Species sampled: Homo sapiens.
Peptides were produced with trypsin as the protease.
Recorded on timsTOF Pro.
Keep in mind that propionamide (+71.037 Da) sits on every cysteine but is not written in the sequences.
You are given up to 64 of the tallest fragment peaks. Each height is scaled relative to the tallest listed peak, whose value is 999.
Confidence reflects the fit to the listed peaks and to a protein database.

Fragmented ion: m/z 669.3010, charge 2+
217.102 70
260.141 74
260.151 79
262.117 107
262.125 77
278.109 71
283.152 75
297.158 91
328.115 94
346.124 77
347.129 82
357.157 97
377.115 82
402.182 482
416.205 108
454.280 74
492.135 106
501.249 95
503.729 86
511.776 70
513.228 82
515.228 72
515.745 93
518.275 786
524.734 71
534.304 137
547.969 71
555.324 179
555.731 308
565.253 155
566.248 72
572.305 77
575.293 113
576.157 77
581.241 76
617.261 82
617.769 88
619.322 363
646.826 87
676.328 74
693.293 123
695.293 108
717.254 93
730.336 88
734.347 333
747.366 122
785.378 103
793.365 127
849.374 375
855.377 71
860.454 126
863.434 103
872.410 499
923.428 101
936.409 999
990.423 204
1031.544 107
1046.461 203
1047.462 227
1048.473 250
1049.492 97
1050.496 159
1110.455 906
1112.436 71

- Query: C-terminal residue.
  Arginine (R).

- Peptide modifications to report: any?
  Yes, the peptide has oxidation on M9.

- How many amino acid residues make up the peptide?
  Its length is 11 residues.

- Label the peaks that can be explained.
  y(4) at 518.275, y(5) at 619.322, y(6) at 734.347, y(7) at 849.374, y(8) at 936.409, y(9) at 1110.455, y(9) 2+ at 555.731, b(3) at 402.182, y(4)-CH4SO at 454.280, y(4)-NH3 at 501.249, y(5)-CH4SO at 555.324, y(7)-CH4SO at 785.378, y(8)-CH4SO at 872.410, y(9)-CH4SO at 1046.461, int(CSD) at 377.115, int(CSDD) at 492.135, y(9)-CH4SO 13C at 1047.462, y(9)-CH4SO 13C2 at 1048.473

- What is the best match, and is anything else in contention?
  {"NLCSDDTPM[+15.9949]VR": "99%"}

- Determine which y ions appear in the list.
  y4, y5, y6, y7, y8 and y9.

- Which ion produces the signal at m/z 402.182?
  m/z 402.182 = b(3); the first 3 residues (NLC), charge 1+.